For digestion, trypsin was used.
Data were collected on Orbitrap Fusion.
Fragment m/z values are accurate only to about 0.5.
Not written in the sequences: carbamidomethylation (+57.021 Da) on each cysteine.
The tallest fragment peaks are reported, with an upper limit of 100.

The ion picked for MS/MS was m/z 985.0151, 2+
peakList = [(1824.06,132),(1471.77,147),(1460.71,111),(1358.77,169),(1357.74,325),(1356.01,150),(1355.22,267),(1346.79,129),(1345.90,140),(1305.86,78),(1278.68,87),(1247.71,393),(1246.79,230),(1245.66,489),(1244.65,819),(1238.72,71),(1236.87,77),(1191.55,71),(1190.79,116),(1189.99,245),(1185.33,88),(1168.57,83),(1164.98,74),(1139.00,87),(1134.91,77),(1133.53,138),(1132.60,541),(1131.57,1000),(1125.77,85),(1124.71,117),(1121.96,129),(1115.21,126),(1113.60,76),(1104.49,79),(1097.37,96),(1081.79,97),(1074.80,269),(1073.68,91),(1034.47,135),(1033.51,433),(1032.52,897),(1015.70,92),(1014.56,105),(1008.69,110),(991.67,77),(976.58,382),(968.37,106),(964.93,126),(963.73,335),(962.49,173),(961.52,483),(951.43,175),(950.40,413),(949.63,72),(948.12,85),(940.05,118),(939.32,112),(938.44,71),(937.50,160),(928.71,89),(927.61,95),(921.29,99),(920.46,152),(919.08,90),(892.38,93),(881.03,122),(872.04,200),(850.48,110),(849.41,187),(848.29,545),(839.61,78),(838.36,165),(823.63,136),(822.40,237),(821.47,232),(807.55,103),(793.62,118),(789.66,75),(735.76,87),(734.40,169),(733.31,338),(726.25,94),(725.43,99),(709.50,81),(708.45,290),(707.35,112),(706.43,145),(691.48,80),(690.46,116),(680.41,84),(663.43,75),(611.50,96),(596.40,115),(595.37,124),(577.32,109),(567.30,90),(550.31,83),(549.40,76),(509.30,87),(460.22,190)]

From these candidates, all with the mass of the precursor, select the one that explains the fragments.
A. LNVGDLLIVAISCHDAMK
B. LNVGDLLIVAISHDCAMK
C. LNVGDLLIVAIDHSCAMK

LNVGDLLIVAIDHSCAMK, labeled C. Matched ions (b and y): 15 for A, 18 for B and 20 for C.

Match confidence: 0.99
Labelled peaks: y10 = 1131.57 | y9 = 1032.52 | y11 = 1244.65 | y7 = 848.29 | y10 isotope = 1132.60 | y11 isotope = 1245.66 | y8 = 961.52 | y9 isotope = 1033.51 | y6 = 733.31 | y12 = 1357.74 | b7-NH3 = 708.45 | b8-NH3 = 821.47 | y7 isotope = 849.41 | y8 isotope = 962.49 | y6 isotope = 734.40 | y12 isotope = 1358.77 | b9 = 937.50 | b6-NH3 = 595.37 | y14^2+ = 793.62 | b14 = 1460.71 | b10 = 1008.69 | b7 = 725.43 | y4 = 509.30 | b7-NH3 isotope = 709.50 | b12 = 1236.87 | b10-NH3 = 991.67 | y10-H2O = 1113.60 | b9 isotope = 938.44